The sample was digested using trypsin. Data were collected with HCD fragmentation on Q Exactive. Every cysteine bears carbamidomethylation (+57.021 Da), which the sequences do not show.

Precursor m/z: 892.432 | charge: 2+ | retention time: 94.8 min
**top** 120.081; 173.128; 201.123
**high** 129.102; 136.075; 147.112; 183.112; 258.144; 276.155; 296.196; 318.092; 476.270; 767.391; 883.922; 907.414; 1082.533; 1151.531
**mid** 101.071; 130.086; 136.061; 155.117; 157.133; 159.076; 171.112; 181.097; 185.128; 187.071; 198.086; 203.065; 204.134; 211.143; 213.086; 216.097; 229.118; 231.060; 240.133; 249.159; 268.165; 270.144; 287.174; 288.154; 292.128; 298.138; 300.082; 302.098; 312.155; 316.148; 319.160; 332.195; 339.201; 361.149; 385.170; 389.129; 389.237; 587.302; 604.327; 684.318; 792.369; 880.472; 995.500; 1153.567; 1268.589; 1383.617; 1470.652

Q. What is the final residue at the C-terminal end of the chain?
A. K, lysine.

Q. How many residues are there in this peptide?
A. Number of residues: 16.

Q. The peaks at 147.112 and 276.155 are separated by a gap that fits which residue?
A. The gap is 129.043, which matches glutamate (E), residue mass 129.043.

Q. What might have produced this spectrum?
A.
  LSLSDDASDLYQSIEK: 99%

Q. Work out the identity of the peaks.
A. 173.128 = a2, 201.123 = b2, 136.075 = immonium Y, 1082.533 = y9, 258.144 = y2-H2O, 318.092 = internal-SDD, 767.391 = y6, 129.102 = y1-H2O, 476.270 = y4, 147.112 = y1, 183.112 = b2-H2O, 296.196 = b3-H2O, 276.155 = y2, 883.922 = precursor-NH3++, 604.327 = y5, 203.065 = internal-SD, 1470.652 = y13, 1383.617 = y12, 198.086 = internal-QS-H2O, 880.472 = y7, 1153.567 = y10, 270.144 = internal-SLS-H2O, 995.500 = y8, 389.129 = internal-SDDA, 1268.589 = y11, 292.128 = internal-YQ, 389.237 = y3, 298.138 = internal-LSD-H2O, 130.086 = y1-NH3, 159.076 = internal-AS, 231.060 = internal-DD, 316.148 = internal-LSD, 216.097 = internal-QS, 792.369 = y14++, 288.154 = internal-SLS, 101.071 = immonium Q, 302.098 = internal-DDA, 187.071 = internal-DA, 300.082 = internal-SDD-H2O, 587.302 = y5-NH3, 229.118 = internal-DL, 684.318 = b7-H2O

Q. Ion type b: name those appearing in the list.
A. b2.

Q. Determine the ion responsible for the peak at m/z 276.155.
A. Ion y2 is the peak at m/z 276.155: the last 2 residues (EK), charge 1+.

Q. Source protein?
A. Bifunctional aminoacyl-tRNA synthetase, putative (Bma-pars-1.1, A0A0K0JKQ8), residues 831 to 846.